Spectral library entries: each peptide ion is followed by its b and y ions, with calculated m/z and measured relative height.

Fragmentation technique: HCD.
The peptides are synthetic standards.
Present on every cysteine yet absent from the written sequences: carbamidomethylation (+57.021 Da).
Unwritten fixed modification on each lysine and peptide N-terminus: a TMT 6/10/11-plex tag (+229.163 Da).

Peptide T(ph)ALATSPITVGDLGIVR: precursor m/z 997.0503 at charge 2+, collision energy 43
• (175.119;48) = y1
• (274.187;8) = y2
• (387.271;3) = y3
• (411.184;13) = b1
• (444.293;9) = y4
• (482.221;4) = b2
• (557.377;100) = y5
• (595.305;7) = b3
• (666.343;4) = b4
• (672.404;5) = y6
• (729.425;6) = y7
• (756.443;11) = y15²⁺
• (828.494;7) = y8
• (929.541;6) = y9
• (1139.678;19) = y11
• (1226.710;10) = y12
• (1327.758;7) = y13
• (1398.795;11) = y14
• (1511.879;5) = y15

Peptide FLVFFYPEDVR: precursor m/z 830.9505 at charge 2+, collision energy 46
• (175.119;51) = y1
• (274.187;100) = y2
• (377.239;59) = b1
• (389.214;4) = y3
• (490.323;47) = b2
• (589.391;34) = b3
• (615.310;4) = y5
• (736.460;16) = b4
• (778.373;1) = y6
• (883.528;3) = b5
• (925.441;1) = y7
• (1072.510;1) = y8

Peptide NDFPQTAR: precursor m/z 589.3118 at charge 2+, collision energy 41
• (175.119;42) = y1
• (246.156;6) = y2
• (344.213;12) = b1
• (347.204;5) = y3
• (459.240;100) = b2
• (572.315;23) = y5
• (606.308;90) = b3
• (703.361;11) = b4
• (719.383;96) = y6
• (831.420;17) = b5
• (834.410;12) = y7
• (932.468;6) = b6

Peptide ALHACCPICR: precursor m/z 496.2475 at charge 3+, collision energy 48
• (175.119;15) = y1
• (273.147;1) = y4²⁺
• (276.179;29) = b3²⁺
• (301.207;75) = b1
• (311.697;4) = b4²⁺
• (335.150;8) = y2
• (353.162;1) = y5²⁺
• (391.713;2) = b5²⁺
• (414.291;100) = b2
• (448.234;6) = y3
• (545.286;18) = y4
• (551.350;12) = b3
• (622.387;3) = b4
• (705.317;5) = y5
• (865.348;3) = y6
• (936.385;2) = y7

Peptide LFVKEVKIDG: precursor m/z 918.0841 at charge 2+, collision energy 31
• (343.254;9) = b1
• (490.323;6) = b2
• (589.391;4) = b3
• (623.892;2) = y7²⁺
• (661.408;6) = y4
• (673.426;3) = y8²⁺
• (746.961;8) = y9²⁺
• (760.477;6) = y5
• (766.513;25) = b7²⁺
• (823.055;18) = b8²⁺
• (880.568;100) = b9²⁺
• (889.519;6) = y6
• (946.649;4) = b4
• (1075.692;6) = b5
• (1174.760;4) = b6
• (1246.777;5) = y7
• (1345.846;2) = y8
• (1492.914;4) = y9

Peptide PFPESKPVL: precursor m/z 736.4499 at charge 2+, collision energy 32
• (231.170;7) = y2
• (327.223;6) = b1
• (328.223;15) = y3
• (474.291;95) = b2
• (572.842;97) = b6²⁺
• (573.342;69) = y8²⁺
• (670.903;100) = b8²⁺
• (685.481;9) = y4
• (700.387;32) = b4
• (772.513;30) = y5
• (787.419;7) = b5
• (998.608;96) = y7
• (1144.677;10) = b6
• (1145.677;22) = y8

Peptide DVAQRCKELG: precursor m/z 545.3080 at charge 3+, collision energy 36
• (189.123;9) = y2
• (345.197;49) = b1
• (400.235;18) = b5²⁺
• (444.266;36) = b2
• (496.281;5) = y6²⁺
• (515.303;71) = b3
• (595.829;18) = y8²⁺
• (643.361;18) = b4
• (645.364;100) = y9²⁺
• (675.424;11) = y4
• (835.455;22) = y5

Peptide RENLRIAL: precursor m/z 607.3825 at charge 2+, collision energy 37
• (132.102;9) = y1
• (203.139;18) = y2
• (371.724;2) = b4²⁺
• (386.271;22) = b1
• (449.775;100) = b5²⁺
• (472.324;6) = y4
• (506.317;21) = b6²⁺
• (515.314;25) = b2
• (541.835;42) = b7²⁺
• (585.408;11) = y5
• (629.357;8) = b3
• (699.451;22) = y6
• (742.441;9) = b4
• (828.494;25) = y7

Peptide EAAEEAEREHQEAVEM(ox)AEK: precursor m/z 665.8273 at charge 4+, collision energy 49
• (359.213;46) = b1
• (376.276;100) = y1
• (430.250;54) = b2
• (461.223;7) = b10³⁺
• (501.287;57) = b3
• (503.909;14) = b11³⁺
• (505.318;63) = y2
• (546.923;4) = b12³⁺
• (558.280;35) = b8²⁺
• (576.355;69) = y3
• (622.801;47) = b9²⁺
• (630.330;59) = b4
• (640.324;5) = y9²⁺
• (691.331;91) = b10²⁺
• (755.360;17) = b11²⁺
• (759.372;46) = b5
• (819.881;20) = b12²⁺
• (830.409;20) = b6
• (855.400;5) = b13²⁺
• (959.452;20) = b7
• (1080.507;3) = y16²⁺